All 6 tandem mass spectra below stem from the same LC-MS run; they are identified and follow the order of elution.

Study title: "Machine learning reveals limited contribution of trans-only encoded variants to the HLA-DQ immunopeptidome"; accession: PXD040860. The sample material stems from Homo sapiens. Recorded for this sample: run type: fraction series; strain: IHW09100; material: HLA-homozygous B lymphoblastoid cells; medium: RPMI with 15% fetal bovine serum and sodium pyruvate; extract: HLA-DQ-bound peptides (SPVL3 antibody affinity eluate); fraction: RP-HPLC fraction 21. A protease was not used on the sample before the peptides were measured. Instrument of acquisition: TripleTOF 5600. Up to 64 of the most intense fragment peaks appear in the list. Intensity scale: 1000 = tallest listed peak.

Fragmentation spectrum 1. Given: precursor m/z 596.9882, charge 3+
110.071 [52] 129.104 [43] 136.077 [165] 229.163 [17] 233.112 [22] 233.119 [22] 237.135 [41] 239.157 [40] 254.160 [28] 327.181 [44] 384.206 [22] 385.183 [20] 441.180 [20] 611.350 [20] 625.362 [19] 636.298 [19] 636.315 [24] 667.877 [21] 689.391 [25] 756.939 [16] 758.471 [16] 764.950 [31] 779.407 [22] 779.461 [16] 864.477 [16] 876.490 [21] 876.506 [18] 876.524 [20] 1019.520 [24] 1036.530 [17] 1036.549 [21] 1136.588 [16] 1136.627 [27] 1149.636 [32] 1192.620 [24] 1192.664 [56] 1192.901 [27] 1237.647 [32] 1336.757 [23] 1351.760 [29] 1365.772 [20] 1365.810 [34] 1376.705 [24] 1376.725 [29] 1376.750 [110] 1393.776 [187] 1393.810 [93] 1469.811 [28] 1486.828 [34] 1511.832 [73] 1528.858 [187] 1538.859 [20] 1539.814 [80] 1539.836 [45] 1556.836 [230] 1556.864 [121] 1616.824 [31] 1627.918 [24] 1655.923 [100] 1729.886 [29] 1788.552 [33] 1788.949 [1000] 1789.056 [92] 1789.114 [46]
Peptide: RPGRGEPRFIAVGYVD
How sure: 90%
PTMs: none | Mass error: -0.2 ppm
Fragment assignments: [(233.11, "y2"), (254.16, "b2"), (327.18, "b6++"), (1336.76, "b12"), (1393.78, "b13"), (1556.84, "b14"), (1655.92, "b15"), (237.14, "b2-NH3"), (636.32, "b6-NH3"), (1036.55, "b9-NH3"), (1149.64, "b10-NH3"), (1376.75, "b13-NH3"), (1539.81, "b14-NH3"), (1365.77, "a13"), (1528.86, "a14"), (1627.92, "a15"), (1788.95, "precursor"), (136.08, "imm Y")]

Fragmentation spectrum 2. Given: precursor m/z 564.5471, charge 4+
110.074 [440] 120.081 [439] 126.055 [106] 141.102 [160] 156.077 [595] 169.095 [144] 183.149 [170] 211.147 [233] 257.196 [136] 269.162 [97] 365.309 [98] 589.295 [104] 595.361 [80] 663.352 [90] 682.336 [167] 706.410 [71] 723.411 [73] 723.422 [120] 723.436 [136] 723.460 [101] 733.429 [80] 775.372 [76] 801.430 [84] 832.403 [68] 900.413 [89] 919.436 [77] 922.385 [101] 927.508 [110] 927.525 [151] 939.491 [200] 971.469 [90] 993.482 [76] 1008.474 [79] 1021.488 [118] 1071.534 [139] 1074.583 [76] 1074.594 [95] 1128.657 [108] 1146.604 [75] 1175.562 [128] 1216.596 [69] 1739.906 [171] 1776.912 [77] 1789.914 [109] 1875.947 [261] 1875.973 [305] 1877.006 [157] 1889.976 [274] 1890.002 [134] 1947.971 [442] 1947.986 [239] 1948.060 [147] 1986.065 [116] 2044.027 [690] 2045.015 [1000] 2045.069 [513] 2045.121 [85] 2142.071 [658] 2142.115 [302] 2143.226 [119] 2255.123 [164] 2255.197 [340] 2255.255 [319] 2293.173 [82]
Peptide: LPPASSEARNSAFGFQGRLLH
How sure: 99%
PTMs: none | Mass error: -0.6 ppm
Fragment assignments: [(156.08, "y1"), (269.16, "y2"), (595.36, "y5"), (723.42, "y6"), (927.51, "y8"), (1074.58, "y9"), (1789.91, "y16"), (1947.97, "y18"), (2045.02, "y19"), (2142.07, "y20"), (1071.53, "y20++"), (211.15, "b2"), (682.34, "b7"), (706.41, "y6-NH3"), (183.15, "a2"), (141.10, "int(PA-CO)"), (169.10, "int(PA)"), (110.07, "imm H"), (120.08, "imm F")]

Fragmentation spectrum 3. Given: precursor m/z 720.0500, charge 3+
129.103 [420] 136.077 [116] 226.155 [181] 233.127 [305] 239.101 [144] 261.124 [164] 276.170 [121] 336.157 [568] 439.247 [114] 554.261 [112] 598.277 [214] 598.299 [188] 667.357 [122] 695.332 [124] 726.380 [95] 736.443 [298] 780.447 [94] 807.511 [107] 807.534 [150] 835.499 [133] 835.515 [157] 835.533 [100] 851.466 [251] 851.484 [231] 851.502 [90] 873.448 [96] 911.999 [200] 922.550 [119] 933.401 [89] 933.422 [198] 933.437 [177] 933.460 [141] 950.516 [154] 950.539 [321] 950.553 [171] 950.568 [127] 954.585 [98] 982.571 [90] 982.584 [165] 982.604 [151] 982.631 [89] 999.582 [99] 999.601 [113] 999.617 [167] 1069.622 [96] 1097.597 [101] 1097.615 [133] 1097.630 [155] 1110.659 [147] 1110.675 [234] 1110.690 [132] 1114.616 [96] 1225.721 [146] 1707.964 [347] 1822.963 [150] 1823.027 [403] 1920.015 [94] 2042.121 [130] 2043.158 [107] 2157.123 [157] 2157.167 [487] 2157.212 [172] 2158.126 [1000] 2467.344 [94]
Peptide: DPQGRIIAVFKPKNEEPYG
How sure: 99%
PTMs: none | Mass error: +2.9 ppm
Fragment assignments: [(239.10, "y2"), (336.16, "y3"), (933.44, "y8"), (2043.16, "y18"), (554.26, "b5"), (667.36, "b6"), (780.45, "b7"), (851.47, "b8"), (950.54, "b9"), (1097.62, "b10"), (1225.72, "b11"), (1822.96, "b16"), (912.00, "b16++"), (1920.02, "b17"), (922.55, "a9"), (1069.62, "a10"), (2158.13, "precursor"), (439.25, "int(PQGR)"), (598.28, "int(PKNEE)"), (695.33, "int(PKNEEP)"), (136.08, "imm Y")]

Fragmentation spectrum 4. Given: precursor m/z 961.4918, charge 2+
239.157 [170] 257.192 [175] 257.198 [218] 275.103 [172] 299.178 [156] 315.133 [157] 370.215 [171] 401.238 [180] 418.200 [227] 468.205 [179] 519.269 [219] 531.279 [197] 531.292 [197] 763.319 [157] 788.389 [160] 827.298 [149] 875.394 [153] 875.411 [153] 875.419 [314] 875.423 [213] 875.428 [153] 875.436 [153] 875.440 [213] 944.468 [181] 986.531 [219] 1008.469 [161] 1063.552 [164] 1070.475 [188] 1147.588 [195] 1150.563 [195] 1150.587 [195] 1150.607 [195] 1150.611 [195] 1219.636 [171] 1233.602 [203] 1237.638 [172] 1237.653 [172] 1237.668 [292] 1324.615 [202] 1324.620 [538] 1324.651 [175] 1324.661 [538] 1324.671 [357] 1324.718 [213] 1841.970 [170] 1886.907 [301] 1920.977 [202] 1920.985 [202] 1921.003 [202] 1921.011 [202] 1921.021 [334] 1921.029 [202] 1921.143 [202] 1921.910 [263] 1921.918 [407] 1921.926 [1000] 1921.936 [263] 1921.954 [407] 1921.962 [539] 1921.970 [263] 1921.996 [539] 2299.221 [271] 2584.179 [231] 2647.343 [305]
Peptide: GLQADLSSFKSQELNER
How sure: 90%
PTMs: none | Mass error: +7.8 ppm
Fragment assignments: [(418.20, "y3"), (531.29, "y4"), (788.39, "y6"), (875.42, "y7"), (1150.59, "y9"), (1237.64, "y10"), (1324.65, "y11"), (299.18, "b3"), (370.22, "b4"), (1219.64, "y10-H2O"), (468.21, "b5-NH3"), (1921.96, "precursor")]

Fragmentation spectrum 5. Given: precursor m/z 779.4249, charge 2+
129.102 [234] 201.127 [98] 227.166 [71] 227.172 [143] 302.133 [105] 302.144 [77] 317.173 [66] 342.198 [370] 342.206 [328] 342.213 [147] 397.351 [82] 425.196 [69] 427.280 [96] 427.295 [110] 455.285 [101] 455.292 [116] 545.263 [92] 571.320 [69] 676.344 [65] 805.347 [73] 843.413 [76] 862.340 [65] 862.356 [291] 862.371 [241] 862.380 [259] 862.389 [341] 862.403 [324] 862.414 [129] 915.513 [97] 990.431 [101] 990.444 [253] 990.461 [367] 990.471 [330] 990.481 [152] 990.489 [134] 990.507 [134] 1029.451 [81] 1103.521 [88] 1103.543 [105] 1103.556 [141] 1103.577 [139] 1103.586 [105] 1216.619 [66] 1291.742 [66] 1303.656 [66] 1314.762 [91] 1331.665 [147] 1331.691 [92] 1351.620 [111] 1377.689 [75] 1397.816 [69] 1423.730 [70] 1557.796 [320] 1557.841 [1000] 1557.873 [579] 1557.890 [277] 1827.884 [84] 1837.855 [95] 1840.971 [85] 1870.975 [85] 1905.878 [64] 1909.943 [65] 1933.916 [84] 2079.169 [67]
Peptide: ILDIIKGEMSRPGE
How sure: 99%
PTMs: none | Mass error: +7.7 ppm
Fragment assignments: [(302.13, "y3"), (545.26, "y5"), (805.35, "y7"), (862.37, "y8"), (990.47, "y9"), (1103.56, "y10"), (1216.62, "y11"), (1331.67, "y12"), (227.17, "b2"), (342.21, "b3"), (455.29, "b4"), (427.30, "a4"), (1557.84, "precursor")]

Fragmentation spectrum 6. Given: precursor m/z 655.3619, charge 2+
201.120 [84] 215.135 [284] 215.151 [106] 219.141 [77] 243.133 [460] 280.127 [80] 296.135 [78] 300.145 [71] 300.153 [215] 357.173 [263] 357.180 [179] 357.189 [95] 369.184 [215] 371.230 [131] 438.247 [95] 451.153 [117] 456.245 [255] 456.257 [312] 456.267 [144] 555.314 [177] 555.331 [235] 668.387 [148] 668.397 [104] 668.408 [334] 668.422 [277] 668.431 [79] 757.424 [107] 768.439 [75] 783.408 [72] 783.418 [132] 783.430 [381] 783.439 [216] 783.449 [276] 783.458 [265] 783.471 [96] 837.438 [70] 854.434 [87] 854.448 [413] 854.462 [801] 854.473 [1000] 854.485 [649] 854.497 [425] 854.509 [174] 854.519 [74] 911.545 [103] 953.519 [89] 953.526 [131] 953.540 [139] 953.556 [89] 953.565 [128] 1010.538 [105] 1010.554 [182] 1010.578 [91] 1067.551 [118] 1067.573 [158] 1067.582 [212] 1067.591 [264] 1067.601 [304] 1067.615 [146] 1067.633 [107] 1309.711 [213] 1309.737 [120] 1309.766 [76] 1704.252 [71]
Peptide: LENVADLVRPSP
How sure: 99%
PTMs: none | Mass error: +4.2 ppm
Fragment assignments: [(300.15, "y3"), (456.26, "y4"), (555.33, "y5"), (668.41, "y6"), (783.44, "y7"), (854.47, "y8"), (953.54, "y9"), (1067.58, "y10"), (243.13, "b2"), (357.18, "b3"), (456.25, "b4"), (854.46, "b8"), (1010.55, "b9"), (438.25, "y4-H2O"), (837.44, "b8-NH3"), (1309.71, "precursor")]